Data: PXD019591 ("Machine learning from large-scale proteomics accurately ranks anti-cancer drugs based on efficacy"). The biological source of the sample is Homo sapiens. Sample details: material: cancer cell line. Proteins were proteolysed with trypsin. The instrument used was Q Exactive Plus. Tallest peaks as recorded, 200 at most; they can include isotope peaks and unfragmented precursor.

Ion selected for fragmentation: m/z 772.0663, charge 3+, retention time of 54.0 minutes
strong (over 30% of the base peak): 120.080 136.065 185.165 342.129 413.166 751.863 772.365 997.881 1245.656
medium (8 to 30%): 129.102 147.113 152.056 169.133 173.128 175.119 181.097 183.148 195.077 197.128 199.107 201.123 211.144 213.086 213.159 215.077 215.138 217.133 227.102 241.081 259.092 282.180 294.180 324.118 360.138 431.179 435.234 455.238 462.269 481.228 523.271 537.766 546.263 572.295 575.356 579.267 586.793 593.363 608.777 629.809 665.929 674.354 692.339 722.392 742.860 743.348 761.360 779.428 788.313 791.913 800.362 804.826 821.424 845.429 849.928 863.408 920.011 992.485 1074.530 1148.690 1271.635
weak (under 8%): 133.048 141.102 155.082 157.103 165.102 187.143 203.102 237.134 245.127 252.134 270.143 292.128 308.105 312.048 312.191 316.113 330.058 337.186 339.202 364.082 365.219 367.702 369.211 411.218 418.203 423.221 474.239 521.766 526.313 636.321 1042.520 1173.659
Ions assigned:
m/z 175.119: y1+ +R
m/z 435.234: y3+ +M(+15.99)I
m/z 845.429: y7+
m/z 423.221: y7++
m/z 992.485: y8+ +F
m/z 674.354: y11++ +VQK
m/z 227.102: b2+ +EP
m/z 342.129: b3+ +D
m/z 418.203: y3-NH3+
m/z 546.263: y4-H2O+
m/z 324.118: b3-H2O+
m/z 199.107: a2+
m/z 120.080: imm(F)
ID: EPDLRLENVQKFPSPEM(+15.99)IR
Estimated confidence: 0.90
Alternatives: none
Molecular formula: C101H164N28O32S; Monoisotopic mass: 2313.1787 Da; Mass error: -0.7 ppm; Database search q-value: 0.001; From protein: Secretogranin-2 (SCG2, P13521); Position in protein: 39-57; Protein's organism: Homo sapiens; Measured neutral mass: 2313.177 Da; Residues the ladder does not order: E1-P2, L4-N8, V9-K11, P13-E16, M17-I18